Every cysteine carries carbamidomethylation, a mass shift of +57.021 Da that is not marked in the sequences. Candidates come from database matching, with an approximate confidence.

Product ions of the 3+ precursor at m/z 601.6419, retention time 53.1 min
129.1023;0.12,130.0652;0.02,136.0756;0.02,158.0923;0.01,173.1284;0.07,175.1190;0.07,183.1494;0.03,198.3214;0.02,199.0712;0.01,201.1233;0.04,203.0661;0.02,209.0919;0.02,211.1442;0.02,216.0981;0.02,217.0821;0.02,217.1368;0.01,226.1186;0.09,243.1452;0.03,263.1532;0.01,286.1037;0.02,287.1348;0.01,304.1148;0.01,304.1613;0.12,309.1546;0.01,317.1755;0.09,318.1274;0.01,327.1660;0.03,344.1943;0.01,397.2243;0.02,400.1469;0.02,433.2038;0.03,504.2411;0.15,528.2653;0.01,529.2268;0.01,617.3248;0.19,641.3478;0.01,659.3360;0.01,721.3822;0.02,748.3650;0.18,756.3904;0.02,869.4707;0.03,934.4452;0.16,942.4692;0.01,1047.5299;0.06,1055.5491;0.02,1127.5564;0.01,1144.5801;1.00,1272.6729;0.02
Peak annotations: 1144.5801 y9 | 617.3248 y5 | 748.3650 y6 | 934.4452 y7 | 504.2411 y4 | 304.1613 y2 | 175.1190 y1 | 173.1284 a2 | 1047.5299 y8 | 201.1233 b2 | 243.1452 int(NK) | 869.4707 b8 | 433.2038 y3 | 183.1494 int(PI-28) | 211.1442 int(PI) | 216.0981 int(TN) | 1272.6729 y10 | 203.0661 int(SD) | 397.2243 int(PIW) | 286.1037 int(SDT-18) | 1055.5491 b9 | 756.3904 b7 | 217.0821 int(DT) | 641.3478 int(PIWML) | 1127.5564 y9-17 | 304.1148 int(SDT) | 158.0923 y1-17 | 659.3360 b6 | 318.1274 int(WM) | 199.0712 int(DT-18) | 528.2653 int(PIWM) | 344.1943 int(TNK) | 287.1348 y2-17
Best match: ISDTNKPIWMLAEER - near certain, 99%
Calculated mass: 1801.9033 Da | Mass error: +0.3 ppm | Intensity explained: 83% | Cleavages seen: 11 of 14 | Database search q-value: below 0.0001

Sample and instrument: This sample is of Schistosoma mansoni origin. Experimental condition: material: esophageal fragment; time: adult, 45 days after mouse infection. enzyme=trypsin.